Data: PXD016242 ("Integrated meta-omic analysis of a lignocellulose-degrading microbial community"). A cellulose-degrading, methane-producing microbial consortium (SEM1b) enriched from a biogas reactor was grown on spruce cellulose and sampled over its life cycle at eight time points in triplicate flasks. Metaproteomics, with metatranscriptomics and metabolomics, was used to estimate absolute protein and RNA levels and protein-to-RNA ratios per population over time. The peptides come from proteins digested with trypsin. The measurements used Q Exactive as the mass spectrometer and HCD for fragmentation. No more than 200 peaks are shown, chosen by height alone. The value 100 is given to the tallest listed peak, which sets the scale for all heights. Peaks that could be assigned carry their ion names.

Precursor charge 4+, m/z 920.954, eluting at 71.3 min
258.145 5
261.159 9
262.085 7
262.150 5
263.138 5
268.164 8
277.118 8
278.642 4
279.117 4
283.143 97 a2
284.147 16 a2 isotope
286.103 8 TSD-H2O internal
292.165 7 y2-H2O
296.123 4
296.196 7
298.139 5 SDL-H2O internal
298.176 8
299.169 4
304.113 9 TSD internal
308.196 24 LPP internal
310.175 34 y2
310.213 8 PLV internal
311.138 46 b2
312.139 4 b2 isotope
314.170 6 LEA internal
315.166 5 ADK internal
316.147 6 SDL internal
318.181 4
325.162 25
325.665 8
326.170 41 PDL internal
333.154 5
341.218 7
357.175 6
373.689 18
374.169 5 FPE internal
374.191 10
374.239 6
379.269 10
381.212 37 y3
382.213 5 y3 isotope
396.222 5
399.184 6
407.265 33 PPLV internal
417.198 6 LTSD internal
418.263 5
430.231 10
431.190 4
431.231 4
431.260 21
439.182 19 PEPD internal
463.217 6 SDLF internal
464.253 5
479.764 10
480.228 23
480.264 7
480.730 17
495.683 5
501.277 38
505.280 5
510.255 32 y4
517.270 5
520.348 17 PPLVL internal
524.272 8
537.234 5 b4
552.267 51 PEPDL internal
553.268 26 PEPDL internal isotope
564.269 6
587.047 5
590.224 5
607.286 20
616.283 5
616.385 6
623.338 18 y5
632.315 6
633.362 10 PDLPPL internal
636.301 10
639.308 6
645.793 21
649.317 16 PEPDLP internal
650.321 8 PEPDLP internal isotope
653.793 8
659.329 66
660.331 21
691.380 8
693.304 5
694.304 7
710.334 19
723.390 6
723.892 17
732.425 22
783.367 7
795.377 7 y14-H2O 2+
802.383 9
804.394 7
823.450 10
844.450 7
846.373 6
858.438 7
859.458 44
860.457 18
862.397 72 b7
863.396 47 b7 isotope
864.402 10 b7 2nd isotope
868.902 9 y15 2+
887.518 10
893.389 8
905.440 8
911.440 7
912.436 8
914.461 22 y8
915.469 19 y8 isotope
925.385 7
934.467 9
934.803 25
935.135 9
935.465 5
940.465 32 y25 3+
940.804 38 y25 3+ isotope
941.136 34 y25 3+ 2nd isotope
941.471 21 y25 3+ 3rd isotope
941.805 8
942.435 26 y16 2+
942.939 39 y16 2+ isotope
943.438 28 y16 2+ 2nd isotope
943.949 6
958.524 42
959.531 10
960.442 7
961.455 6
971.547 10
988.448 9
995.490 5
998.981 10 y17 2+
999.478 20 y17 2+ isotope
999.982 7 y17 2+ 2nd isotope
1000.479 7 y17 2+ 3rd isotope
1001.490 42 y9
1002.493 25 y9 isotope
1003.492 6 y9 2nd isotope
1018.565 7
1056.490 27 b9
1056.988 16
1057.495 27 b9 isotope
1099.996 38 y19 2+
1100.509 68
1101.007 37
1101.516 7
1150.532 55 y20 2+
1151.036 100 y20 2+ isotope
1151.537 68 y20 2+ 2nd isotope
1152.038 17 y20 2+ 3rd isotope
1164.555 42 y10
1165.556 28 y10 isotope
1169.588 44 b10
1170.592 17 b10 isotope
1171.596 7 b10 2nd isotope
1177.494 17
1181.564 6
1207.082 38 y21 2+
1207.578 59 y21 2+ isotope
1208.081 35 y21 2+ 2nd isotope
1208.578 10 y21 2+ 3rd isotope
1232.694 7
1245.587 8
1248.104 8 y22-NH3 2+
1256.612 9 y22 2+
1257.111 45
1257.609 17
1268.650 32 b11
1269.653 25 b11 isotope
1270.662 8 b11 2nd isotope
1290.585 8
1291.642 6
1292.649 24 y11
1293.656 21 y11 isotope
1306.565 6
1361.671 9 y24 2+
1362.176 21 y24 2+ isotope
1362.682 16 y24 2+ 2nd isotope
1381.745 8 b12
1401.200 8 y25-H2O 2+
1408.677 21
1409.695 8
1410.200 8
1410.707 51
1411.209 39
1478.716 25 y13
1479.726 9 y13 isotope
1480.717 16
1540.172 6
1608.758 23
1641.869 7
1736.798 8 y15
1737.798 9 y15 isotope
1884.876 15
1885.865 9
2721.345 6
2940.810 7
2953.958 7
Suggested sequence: YFPEPDLPPLVLTSDLFEEADKYSGSFLEAYK
Confidence: secure
Lower-ranked matches: none close
PTMs: none | Intensity explained: 58% | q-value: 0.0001 | Measured neutral mass: 3679.787 Da